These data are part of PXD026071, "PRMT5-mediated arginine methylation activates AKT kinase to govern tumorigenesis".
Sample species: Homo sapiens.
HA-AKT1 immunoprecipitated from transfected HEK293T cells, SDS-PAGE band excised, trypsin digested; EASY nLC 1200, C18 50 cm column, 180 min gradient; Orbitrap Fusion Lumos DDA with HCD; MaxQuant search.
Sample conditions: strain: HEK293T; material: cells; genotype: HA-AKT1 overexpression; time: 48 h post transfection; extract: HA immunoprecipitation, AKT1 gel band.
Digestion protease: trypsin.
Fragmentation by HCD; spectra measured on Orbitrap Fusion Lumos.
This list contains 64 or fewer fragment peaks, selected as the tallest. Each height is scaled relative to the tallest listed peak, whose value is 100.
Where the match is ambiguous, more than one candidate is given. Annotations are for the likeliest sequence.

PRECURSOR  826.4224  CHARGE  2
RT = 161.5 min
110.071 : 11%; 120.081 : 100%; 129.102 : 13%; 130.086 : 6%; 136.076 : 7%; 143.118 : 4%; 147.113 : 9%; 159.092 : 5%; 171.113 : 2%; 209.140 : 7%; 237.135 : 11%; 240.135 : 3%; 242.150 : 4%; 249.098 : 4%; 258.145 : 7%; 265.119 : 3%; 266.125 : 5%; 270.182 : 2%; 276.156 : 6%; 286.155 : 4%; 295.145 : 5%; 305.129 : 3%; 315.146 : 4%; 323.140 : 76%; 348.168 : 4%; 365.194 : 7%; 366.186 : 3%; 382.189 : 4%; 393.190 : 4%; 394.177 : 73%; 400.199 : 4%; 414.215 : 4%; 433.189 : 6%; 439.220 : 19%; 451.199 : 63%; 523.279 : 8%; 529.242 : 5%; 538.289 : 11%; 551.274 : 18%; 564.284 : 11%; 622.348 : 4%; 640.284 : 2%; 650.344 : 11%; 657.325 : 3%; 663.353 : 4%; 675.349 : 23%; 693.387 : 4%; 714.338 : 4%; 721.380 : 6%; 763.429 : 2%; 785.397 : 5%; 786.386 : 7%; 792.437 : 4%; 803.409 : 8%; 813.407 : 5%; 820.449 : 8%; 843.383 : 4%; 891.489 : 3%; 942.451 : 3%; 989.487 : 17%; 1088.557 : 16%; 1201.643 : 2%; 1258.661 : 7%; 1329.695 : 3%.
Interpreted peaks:
147.113 y1
276.156 y2
439.220 y3
538.289 y4
675.349 y5
803.409 y6
989.487 y7
1088.557 y8
1201.643 y9
1258.661 y10
1329.695 y11
323.140 b2
394.177 b3
451.199 b4
564.284 b5
663.353 b6
129.102 y1-H2O
130.086 y1-NH3
258.145 y2-H2O
785.397 y6-H2O
786.386 y6-NH3
305.129 b2-H2O
433.189 b4-H2O
295.145 a2
366.186 a3
143.118 int GI-CO
171.113 int GI
209.140 int HV-CO
237.135 int HV
242.150 int AGI
266.125 int QH
270.182 int GIV
286.155 int VW
315.146 int WQ
365.194 int QHV
400.199 int HVY
414.215 int VWQ
529.242 int HVYE
551.274 int VWQH
110.071 H immonium
120.081 F immonium
136.076 Y immonium
159.092 W immonium
Match: [Formyl]-FFAGIVWQHVYEK (0.90)
Mods: formylation on the N-terminus; Chemical formula: C82H110N18O19; Theoretical neutral mass: 1650.8195 Da; Precursor mass error: +6.5 ppm; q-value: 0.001; Source protein: RAC-alpha serine/threonine-protein kinase (AKT1, P31749); Measured neutral mass: 1650.830 Da; Order not shown by the fragments: F1-F2